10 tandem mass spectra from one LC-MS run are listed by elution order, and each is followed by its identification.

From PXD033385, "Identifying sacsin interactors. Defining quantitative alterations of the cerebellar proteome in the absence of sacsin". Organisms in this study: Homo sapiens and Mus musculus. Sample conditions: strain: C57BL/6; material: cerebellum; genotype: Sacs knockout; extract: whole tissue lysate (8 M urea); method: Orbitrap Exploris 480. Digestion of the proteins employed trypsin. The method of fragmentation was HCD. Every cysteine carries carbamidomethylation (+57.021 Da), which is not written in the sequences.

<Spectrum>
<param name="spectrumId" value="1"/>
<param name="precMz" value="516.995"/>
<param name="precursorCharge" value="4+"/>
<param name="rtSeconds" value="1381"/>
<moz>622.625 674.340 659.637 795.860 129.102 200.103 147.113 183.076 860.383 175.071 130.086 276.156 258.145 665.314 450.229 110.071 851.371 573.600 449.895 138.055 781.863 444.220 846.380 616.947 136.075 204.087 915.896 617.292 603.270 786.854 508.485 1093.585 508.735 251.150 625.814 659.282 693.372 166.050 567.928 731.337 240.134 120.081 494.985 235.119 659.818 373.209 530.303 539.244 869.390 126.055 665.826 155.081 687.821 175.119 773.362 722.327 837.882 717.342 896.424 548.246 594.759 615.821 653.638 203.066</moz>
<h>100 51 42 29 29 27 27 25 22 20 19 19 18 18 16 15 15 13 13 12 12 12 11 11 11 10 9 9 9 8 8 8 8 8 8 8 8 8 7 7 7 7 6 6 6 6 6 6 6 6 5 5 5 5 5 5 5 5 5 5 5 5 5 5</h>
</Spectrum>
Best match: AQFERDLQGRDEQSEEK - 99%
Monoisotopic mass: 2063.9508 Da
Explained intensity: 40%
Peak annotations: y1 = 147.113; y2 = 276.156; y9++ = 539.244; y10++ = 603.270; y11++ = 659.818; y14+++ = 573.600; y15+++ = 622.625; y16+++ = 665.314; b2 = 200.103; y1-H2O = 129.102; y1-NH3 = 130.086; y2-H2O = 258.145; y10-NH3++ = 594.759; y13-NH3++ = 786.854; b2-NH3 = 183.076; int. FERD = 548.246; imm. F = 120.081

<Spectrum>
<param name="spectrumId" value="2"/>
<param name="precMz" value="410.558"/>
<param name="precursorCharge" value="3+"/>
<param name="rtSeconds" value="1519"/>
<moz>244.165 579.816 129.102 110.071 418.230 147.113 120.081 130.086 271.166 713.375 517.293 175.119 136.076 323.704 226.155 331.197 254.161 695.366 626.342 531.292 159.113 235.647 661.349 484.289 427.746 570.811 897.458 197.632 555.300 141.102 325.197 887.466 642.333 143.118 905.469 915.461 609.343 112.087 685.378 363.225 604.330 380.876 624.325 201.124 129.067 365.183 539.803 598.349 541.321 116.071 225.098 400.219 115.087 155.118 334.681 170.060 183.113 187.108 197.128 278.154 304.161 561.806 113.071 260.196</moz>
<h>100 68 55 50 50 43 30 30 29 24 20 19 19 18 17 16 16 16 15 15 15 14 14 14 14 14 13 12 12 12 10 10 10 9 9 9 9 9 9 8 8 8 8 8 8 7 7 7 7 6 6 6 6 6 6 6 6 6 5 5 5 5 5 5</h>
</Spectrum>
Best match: APRPFGSVSSPK - 99%
Monoisotopic mass: 1228.6564 Da
Explained intensity: 65%
Peak annotations: y1 = 147.113; y2 = 244.165; y3 = 331.197; y4 = 418.230; y5 = 517.293; y6 = 604.330; y7 = 661.349; y9 = 905.469; y10++ = 531.292; y11++ = 579.816; b3 = 325.197; b6 = 626.342; b7 = 713.375; y1-H2O = 129.102; y1-NH3 = 130.086; y2-H2O = 226.155; y4-H2O = 400.219; y9-H2O = 887.466; y11-H2O++ = 570.811; b7-H2O = 695.366; a2 = 141.102; a6 = 598.349; a7 = 685.378; int. SV-CO = 159.113; int. SV = 187.108; int. PR = 254.161; int. PRPFG = 555.300; int. PRPFGS = 642.333; imm. R-NH3 = 112.087; imm. F = 120.081

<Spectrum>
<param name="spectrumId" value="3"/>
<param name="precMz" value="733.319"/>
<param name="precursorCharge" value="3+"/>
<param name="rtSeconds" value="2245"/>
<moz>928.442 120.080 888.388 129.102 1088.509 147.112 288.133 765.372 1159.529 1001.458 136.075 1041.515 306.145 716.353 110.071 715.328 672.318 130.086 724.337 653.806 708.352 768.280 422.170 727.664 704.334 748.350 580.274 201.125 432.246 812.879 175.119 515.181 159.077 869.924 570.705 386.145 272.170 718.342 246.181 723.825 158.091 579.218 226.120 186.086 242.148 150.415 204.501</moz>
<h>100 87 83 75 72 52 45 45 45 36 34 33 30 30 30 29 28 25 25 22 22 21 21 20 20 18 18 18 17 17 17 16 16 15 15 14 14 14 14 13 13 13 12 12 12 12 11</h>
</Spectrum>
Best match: GNHETDNM(ox)NQIYGFEGEVK - 99%
Monoisotopic mass: 2196.9382 Da
Explained intensity: 47%
Peak annotations: y1 = 147.112; y2 = 246.181; y4 = 432.246; y6 = 708.352; y7 = 765.372; y8 = 928.442; y9 = 1041.515; b7 = 768.280; b9++ = 515.181; b10++ = 579.218; y1-H2O = 129.102; y1-NH3 = 130.086; y7-NH3 = 748.350; b10-NH3++ = 570.705; int. QI = 242.148; imm. H = 110.071; imm. F = 120.080; imm. Y = 136.075

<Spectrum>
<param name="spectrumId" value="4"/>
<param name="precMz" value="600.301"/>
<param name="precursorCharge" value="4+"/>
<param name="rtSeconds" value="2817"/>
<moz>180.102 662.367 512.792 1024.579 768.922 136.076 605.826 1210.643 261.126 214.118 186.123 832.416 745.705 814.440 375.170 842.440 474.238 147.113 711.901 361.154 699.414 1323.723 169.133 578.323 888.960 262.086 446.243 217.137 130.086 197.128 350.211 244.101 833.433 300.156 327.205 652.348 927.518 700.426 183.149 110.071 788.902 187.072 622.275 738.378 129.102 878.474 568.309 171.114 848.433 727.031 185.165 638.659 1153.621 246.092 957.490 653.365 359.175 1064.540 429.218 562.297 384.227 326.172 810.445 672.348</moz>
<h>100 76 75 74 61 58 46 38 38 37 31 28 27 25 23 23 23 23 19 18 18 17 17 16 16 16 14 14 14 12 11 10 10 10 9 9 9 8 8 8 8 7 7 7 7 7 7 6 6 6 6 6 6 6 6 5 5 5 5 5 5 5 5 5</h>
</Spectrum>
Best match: YGYTHLSTGDLLRAEVSSGSER - 90%
Monoisotopic mass: 2397.1561 Da
Explained intensity: 15%
Protein's organism: Mus musculus
Peak annotations: y6 = 622.275; y12++ = 652.348; y14++ = 738.378; y15++ = 788.902; y16++ = 832.416; y18++ = 957.490; y18+++ = 638.659; y19+++ = 672.348; y21+++ = 745.705; b16++ = 888.960; b6-H2O++ = 359.175; imm. H = 110.071; imm. Y = 136.076
Looks chimeric with: IM(ox)NVIGEPIDERGPIK, 3+, precursor 599.66. Ions: y1 = 147.113; b2 = 261.126; b3 = 375.170; b4 = 474.238; y6 = 699.414; y7 = 814.440; y9 = 1024.579; y10 = 1153.621; y11 = 1210.643; y12 = 1323.723

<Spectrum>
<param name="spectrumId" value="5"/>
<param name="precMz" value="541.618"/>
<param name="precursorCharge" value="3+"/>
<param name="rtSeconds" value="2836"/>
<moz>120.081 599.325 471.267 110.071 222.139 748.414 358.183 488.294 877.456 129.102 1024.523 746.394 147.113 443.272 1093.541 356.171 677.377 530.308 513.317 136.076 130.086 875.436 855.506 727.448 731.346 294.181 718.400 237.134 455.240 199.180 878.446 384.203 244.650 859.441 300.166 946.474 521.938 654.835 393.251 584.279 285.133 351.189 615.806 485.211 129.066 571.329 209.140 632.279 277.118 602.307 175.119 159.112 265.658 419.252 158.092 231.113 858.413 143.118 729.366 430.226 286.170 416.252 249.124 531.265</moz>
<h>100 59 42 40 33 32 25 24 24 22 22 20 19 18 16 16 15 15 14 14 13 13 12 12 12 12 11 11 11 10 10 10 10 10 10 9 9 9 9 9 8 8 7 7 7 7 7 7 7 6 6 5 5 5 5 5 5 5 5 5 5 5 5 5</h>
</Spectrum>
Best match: SRNIQFEAFHVFK - 99%
Monoisotopic mass: 1621.8365 Da
Explained intensity: 73%
Peak annotations: y1 = 147.113; y2 = 294.181; y3 = 393.251; y4 = 530.308; y4++ = 265.658; y5 = 677.377; y6 = 748.414; y7 = 877.456; y8 = 1024.523; b3 = 358.183; b4 = 471.267; b5 = 599.325; b5++ = 300.166; b6 = 746.394; b7 = 875.436; b8 = 946.474; b9 = 1093.541; b10++ = 615.806; y1-H2O = 129.102; y1-NH3 = 130.086; y7-H2O = 859.441; y7-H2O++ = 430.226; b6-NH3 = 729.366; b7-NH3 = 858.413; a4 = 443.272; a5 = 571.329; a6 = 718.400; int. HV-CO = 209.140; int. HV = 237.134; int. FE-CO = 249.124; int. FE = 277.118; int. FH = 285.133; int. AFH = 356.171; int. FHV = 384.203; int. AFHV = 455.240; int. EAFH = 485.211; imm. H = 110.071; imm. F = 120.081

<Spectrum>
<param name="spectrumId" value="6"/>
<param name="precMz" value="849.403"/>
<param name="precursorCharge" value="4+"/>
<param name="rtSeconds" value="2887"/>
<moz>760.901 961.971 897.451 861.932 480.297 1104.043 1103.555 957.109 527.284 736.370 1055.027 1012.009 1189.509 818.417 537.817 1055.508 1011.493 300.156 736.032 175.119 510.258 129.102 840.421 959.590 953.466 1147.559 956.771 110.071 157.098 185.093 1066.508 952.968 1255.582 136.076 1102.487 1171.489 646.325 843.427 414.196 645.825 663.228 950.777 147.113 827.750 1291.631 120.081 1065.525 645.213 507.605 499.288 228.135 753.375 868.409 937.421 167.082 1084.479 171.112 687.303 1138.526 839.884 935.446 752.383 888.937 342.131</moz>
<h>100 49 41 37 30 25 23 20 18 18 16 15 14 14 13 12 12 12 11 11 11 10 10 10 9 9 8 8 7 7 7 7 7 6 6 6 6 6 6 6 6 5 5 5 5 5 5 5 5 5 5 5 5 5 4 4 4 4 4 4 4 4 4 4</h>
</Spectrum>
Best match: IGELNPEDSM(ox)SPSVEASDPYADDPIRHPALR - 99%
Monoisotopic mass: 3393.5783 Da
Explained intensity: 79%
Protein's organism: Mus musculus
Peak annotations: y1 = 175.119; y8 = 959.590; y8++ = 480.297; y9++ = 537.817; y13++ = 760.901; y13+++ = 507.605; y14++ = 818.417; y15++ = 861.932; y16++ = 897.451; y17++ = 961.971; y18++ = 1011.493; y19++ = 1055.027; y20++ = 1103.555; y20+++ = 736.032; y26+++ = 956.771; b2 = 171.112; b3 = 300.156; b5 = 527.284; b7 = 753.375; b8 = 868.409; b10 = 1102.487; b11 = 1189.509; y13-NH3++ = 752.383; y16-NH3++ = 888.937; y17-H2O++ = 952.968; y17-NH3++ = 953.466; y23-NH3++ = 1255.582; b5-NH3 = 510.258; b9-H2O = 937.421; b10-H2O = 1084.479; b11-H2O = 1171.489; a5 = 499.288; int. SP-CO = 157.098; int. SP-H2O = 167.082; int. SP = 185.093; int. LN = 228.135; int. PED = 342.131; int. GELN = 414.196; int. PEDSM(ox)S = 663.228; imm. H = 110.071; imm. Y = 136.076; y20+++ isotope = 736.370; y26+++ isotope = 957.109

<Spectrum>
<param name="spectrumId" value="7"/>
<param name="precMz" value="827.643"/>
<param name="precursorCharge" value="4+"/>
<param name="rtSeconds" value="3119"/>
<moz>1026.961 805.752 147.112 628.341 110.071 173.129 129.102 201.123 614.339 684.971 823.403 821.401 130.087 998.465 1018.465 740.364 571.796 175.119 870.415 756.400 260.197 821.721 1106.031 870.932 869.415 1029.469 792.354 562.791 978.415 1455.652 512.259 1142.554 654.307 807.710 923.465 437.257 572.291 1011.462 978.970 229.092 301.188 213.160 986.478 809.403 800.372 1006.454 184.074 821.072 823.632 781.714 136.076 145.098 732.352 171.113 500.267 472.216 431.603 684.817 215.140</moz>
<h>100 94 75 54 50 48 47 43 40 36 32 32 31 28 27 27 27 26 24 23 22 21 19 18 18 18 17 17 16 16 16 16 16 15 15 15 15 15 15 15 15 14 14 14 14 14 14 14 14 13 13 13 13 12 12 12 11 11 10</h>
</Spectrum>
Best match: EAGRLTQKEEIPEEELNEDVEEIDHAER - 90%
Monoisotopic mass: 3306.5488 Da
Explained intensity: 37%
Peak annotations: y1 = 175.119; y4 = 512.259; y6 = 740.364; y7 = 869.415; y8 = 998.465; y12 = 1455.652; y16++ = 978.415; y17++ = 1026.961; y17+++ = 684.971; b6 = 628.341; b7 = 756.400; b10++ = 571.796; b15++ = 870.415; b19++ = 1106.031; b10-H2O++ = 562.791; parent-NH3++++ = 823.403; imm. H = 110.071

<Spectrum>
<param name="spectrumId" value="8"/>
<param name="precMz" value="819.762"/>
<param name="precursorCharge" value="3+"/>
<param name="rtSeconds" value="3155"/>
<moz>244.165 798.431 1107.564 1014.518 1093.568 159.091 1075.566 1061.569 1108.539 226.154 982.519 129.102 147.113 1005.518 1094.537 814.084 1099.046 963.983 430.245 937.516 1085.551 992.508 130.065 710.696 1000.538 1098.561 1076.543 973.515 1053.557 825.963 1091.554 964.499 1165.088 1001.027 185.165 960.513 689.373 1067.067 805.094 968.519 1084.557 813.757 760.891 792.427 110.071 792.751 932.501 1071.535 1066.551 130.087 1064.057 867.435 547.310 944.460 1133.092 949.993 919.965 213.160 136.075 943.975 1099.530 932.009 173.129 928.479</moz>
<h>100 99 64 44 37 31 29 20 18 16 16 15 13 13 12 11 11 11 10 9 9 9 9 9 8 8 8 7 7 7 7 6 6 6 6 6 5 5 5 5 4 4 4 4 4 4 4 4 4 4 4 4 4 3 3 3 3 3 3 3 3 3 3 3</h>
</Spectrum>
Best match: IVDQIRPDRQTLM(ox)WSATWPK - 90%
Monoisotopic mass: 2456.2634 Da
Explained intensity: 62%
Peak annotations: y1 = 147.113; y2 = 244.165; y3 = 430.245; y6 = 689.373; y12++ = 760.891; b2 = 213.160; b8 = 937.516; b9++ = 547.310; b15++ = 928.479; b16++ = 963.983; b17++ = 1014.518; b18++ = 1107.564; y1-H2O = 129.102; y1-NH3 = 130.087; y2-H2O = 226.154; y16-H2O++ = 992.508; b15-NH3++ = 919.965; b17-H2O++ = 1005.518; b18-H2O++ = 1098.561; b18-NH3++ = 1099.046; a2 = 185.165; parent-CH4SO+++ = 798.431; parent-H2O+++ = 813.757; parent-NH3+++ = 814.084; imm. W = 159.091

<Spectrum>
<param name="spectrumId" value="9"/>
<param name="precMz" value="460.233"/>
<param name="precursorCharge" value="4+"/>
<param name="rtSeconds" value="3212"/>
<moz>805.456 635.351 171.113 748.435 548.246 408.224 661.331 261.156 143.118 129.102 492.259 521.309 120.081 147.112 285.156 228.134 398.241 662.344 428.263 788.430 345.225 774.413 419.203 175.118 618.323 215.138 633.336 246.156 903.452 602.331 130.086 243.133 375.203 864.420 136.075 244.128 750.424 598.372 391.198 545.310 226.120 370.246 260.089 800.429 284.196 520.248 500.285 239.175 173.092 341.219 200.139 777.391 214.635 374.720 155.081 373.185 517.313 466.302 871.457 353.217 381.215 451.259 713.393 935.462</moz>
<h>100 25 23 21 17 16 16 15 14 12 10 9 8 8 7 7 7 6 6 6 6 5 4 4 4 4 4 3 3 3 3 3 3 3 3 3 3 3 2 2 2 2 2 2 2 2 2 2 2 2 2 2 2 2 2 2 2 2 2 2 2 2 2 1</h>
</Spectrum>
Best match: RFDEILEASDGIM(ox)VAR - 99%
Monoisotopic mass: 1836.9040 Da
Explained intensity: 22%
Peak annotations: y1 = 175.118; y2 = 246.156; y3 = 345.225; y4 = 492.259; y7 = 777.391; y8 = 864.420; y9 = 935.462; b3 = 419.203; b4 = 548.246; b5 = 661.331; b6 = 774.413; b7 = 903.452; y4-CH4SO = 428.263; y7-CH4SO = 713.393; y8-CH4SO = 800.429; y9-CH4SO = 871.457; a4 = 520.248; a5 = 633.336; imm. F = 120.081
Looks chimeric with: IGLNLFNK, 2+, precursor 459.77. Ions: y1 = 147.112; b2 = 171.113; y2 = 261.156; b3 = 284.196; b4 = 398.241; y3 = 408.224; y4 = 521.309; y5 = 635.351; y6 = 748.435; y7 = 805.456

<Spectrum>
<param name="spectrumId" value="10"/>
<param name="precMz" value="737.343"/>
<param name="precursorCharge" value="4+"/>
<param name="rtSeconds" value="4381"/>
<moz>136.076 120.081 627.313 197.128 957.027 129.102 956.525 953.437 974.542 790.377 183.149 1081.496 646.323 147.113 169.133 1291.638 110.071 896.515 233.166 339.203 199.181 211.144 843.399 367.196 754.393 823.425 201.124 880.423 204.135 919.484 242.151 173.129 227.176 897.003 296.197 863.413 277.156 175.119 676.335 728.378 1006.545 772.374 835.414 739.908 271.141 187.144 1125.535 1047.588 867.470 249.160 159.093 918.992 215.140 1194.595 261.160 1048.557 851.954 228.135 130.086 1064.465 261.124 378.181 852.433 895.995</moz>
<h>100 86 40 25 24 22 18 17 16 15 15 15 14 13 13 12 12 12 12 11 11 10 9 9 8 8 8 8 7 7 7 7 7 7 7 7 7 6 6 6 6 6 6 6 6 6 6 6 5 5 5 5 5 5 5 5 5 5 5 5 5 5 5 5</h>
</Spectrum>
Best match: VGNIEYFGMGGYYGFPLQYYPYYGK - 99%
Monoisotopic mass: 2945.3411 Da
Explained intensity: 57%
Protein's organism: Mus musculus
Peak annotations: y1 = 147.113; y2 = 204.135; y3 = 367.196; y5 = 627.313; y6 = 790.377; y7 = 953.437; y8 = 1081.496; y9 = 1194.595; y10 = 1291.638; y10++ = 646.323; b3 = 271.141; b6 = 676.335; b8 = 880.423; y1-NH3 = 130.086; y8-NH3 = 1064.465; a2 = 129.102; int. PL-CO = 183.149; int. PL = 211.144; int. NI = 228.135; int. LQ = 242.151; int. YP = 261.124; int. PLQ = 339.203; imm. F = 120.081; imm. Y = 136.076